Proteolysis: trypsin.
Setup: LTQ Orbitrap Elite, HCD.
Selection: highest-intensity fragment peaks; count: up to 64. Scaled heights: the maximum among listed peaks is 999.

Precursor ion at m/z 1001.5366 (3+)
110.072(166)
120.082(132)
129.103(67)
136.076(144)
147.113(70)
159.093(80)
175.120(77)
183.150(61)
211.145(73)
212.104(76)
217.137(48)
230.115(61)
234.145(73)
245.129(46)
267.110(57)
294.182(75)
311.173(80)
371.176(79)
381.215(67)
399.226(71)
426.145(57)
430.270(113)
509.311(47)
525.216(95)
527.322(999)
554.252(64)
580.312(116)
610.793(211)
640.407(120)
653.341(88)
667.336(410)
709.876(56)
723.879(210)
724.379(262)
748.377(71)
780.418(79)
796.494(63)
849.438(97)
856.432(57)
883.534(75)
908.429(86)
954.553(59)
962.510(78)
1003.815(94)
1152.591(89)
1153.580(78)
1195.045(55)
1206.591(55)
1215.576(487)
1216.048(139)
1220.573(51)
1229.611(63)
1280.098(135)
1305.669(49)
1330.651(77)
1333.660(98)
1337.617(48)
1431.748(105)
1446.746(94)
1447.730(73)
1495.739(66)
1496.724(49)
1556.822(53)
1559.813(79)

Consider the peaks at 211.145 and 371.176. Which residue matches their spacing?
Delta = 160.031; match: cysteine (C) with carbamidomethylation (residue mass 160.031).

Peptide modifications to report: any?
Yes - carbamidomethylation on C3 and carbamidomethylation on C17.

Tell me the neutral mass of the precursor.
Applying (m/z − 1.00728) × 3 yields 3001.588 Da.

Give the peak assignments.
147.113 y1; 234.145 y2; 430.270 y4; 527.322 y5; 640.407 y6; 796.494 y8; 883.534 y9; 954.553 y10; 1229.611 y12; 1330.651 y13; 1556.822 y15; 211.145 b2; 371.176 b3; 908.429 b8; 1220.573 b11; 610.793 b11++; 1333.660 b12; 667.336 b12++; 1446.746 b13; 723.879 b13++; 1559.813 b14; 780.418 b14++; 129.103 y1-H2O; 509.311 y5-H2O; 183.150 a2; 1305.669 a12; 294.182 PPV internal; 381.215 PPVS internal; 110.072 Imm-H; 724.379 b13++ isotope

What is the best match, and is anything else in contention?
IPC[Carbamidomethyl]LADTHPTNIILLTC[Carbamidomethyl]DASGVLPPVSK [99%]

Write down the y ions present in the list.
y1, y2, y4, y5, y6, y8, y9, y10, y12, y13 and y15.

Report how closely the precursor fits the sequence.
The mass error is +8.8 ppm, as the calculated m/z is 1001.5278.

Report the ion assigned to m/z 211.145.
m/z 211.145 represents b2, namely the first 2 residues (IP), charge 1+.